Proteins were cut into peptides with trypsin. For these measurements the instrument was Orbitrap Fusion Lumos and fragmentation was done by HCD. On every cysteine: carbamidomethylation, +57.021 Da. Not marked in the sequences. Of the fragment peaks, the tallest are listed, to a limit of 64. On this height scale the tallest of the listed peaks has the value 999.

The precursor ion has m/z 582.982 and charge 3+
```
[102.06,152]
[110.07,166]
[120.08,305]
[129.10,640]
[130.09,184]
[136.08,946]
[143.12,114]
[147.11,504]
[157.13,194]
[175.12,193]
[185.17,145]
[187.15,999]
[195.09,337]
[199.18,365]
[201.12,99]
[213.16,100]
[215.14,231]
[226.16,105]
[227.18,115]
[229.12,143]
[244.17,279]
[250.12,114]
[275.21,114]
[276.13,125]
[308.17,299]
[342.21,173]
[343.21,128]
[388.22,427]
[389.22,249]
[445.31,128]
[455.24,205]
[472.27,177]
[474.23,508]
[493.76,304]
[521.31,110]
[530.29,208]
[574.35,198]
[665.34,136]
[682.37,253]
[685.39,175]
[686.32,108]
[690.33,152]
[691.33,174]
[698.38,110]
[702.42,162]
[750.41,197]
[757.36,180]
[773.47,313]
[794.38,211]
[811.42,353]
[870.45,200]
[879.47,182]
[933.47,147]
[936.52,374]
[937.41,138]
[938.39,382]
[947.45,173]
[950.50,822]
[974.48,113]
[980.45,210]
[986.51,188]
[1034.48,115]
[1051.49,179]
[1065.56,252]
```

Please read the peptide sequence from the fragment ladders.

The precursor's neutral mass is 1745.924 Da, given m/z 582.982 and charge 3+.

y-ion ladder, read starting at the C-terminus, from H2O plus a proton (19.018):
y1 147.11: +128.09 = K
y2 275.21: +128.10 = K
y4 445.31: +170.10 = a gap that could be A + V, or G + L/I
y5 574.35: +129.04 = E
y6 702.42: +128.07 = Q
y7 773.47: +71.05 = A
y8 936.52: +163.05 = Y
y9 1065.56: +129.04 = E
From the end of the y ladder to the whole peptide (MH+): 681.37 = an unread stretch

In the b series, reading runs from the N-terminus and begins at a proton (1.007):
b2 195.09: +194.08 = a gap that could be G + H
b3 308.17: +113.08 = L/I
b4 455.24: +147.07 = F
b6 682.37: +227.13 = a gap that could be A + R, or L/I + N, or Q + V
b7 811.42: +129.05 = E
b8 974.48: +163.06 = Y

These singly charged ions give only part of the sequence: <gap 194.08>LF<gap 227.13>EYAQE<gap 170.10>KK. Any L could be I.

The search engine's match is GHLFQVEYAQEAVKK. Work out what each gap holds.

194.08: GH, 194.080 by calculation
227.13: QV, 227.127 by calculation
170.10: AV, 170.106 by calculation
Total: 1745.910 Da calculated, 1745.924 Da from the precursor.

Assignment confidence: secure, 99%
Explained peaks: imm. E 102.06; imm. H 110.07; imm. F 120.08; y1-H2O 129.10; y1-NH3 130.09; imm. Y 136.08; y1 147.11; b2 195.09; y2 275.21; b3 308.17; y6-NH3++ 343.21; internal LFQ 389.22; y4 445.31; b4 455.24; y5 574.35; b6-NH3 665.34; b6 682.37; y6-NH3 685.39; y6 702.42; y7 773.47; b7-NH3 794.38; b7 811.42; y8 936.52; b8 974.48; y9 1065.56